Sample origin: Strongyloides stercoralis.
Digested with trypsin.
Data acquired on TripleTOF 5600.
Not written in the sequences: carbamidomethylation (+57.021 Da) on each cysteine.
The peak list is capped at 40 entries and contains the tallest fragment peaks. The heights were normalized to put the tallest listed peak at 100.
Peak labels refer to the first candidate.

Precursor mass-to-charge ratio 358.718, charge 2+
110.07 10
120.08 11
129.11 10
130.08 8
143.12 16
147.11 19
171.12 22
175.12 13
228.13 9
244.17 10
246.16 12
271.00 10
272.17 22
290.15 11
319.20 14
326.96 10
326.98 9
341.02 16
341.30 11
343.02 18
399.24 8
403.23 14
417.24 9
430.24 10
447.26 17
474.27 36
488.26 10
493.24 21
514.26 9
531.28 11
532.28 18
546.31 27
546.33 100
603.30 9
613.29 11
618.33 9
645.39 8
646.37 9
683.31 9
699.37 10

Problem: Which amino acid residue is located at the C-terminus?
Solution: K, that is, lysine.

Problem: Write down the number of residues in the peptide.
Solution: It contains 7 residues.

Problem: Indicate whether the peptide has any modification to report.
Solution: Nope.

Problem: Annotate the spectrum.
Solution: 147.11 = y1 +K, 319.20 = y3 +AT, 447.26 = y4 +Q, 546.33 = y5 +V, 645.39 = y6 +V, 171.12 = b2 +AV, 430.24 = y4-NH3, 143.12 = a2

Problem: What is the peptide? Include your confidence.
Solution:
1. AVVQATK	very high, 99%

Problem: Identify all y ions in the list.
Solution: y1, y3, y4, y5 and y6.

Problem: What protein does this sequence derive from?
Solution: Phosphoglycerate kinase (A0A0K0EBE3), residues 359 to 365.

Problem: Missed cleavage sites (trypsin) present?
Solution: Zero.